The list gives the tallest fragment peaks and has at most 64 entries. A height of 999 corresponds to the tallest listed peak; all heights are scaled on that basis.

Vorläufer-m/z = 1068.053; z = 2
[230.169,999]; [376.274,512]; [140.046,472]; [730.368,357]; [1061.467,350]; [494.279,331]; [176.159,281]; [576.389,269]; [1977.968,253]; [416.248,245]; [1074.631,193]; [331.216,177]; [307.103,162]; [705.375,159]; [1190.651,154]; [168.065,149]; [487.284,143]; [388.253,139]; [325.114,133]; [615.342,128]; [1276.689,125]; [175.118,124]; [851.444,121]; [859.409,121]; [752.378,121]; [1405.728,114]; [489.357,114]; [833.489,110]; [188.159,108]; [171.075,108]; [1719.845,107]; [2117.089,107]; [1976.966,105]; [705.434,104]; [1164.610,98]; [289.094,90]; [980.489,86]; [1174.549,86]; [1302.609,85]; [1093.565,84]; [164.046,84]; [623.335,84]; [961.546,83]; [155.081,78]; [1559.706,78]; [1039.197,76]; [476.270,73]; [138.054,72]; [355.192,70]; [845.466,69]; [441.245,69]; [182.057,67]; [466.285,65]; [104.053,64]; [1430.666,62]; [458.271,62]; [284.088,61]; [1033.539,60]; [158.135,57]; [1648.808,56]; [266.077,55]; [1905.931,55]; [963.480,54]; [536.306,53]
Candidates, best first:
  (+229.16)-WAQDESDLQQQ(+0.98)SLK(+229.16), almost certain, 99%
Mods: a TMT 6/10/11-plex tag on the N-terminus, deamidation on Q11 and a TMT 6/10/11-plex tag on K14; Molecular formula: C87[13C]8H149N21[15N]2O32; Calculated monoisotopic mass: 2134.0948 Da; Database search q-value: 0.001; Protein's organism: Nematostella vectensis
Interpreted peaks:
- 230.17: cleaved tag
- 376.27: y1
- 388.25: a1
- 416.25: b1
- 487.28: b2
- 489.36: y2
- 576.39: y3
- 615.34: b3
- 705.43: y4
- 730.37: b4
- 833.49: y5
- 859.41: b5
- 961.55: y6
- 1061.47: b7
- 1074.63: y7
- 1174.55: b8
- 1276.69: y9
- 1302.61: b9
- 1405.73: y10
- 1430.67: b10
- 1559.71: b11
- 1648.81: y12
- 1719.85: y13

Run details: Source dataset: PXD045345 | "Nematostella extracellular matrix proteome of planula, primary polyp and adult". Biological source: Nematostella vectensis. Experimental condition: material: decellularized mesoglea (extracellular matrix). Protein digestion was performed with trypsin. MS/MS acquired on Q Exactive.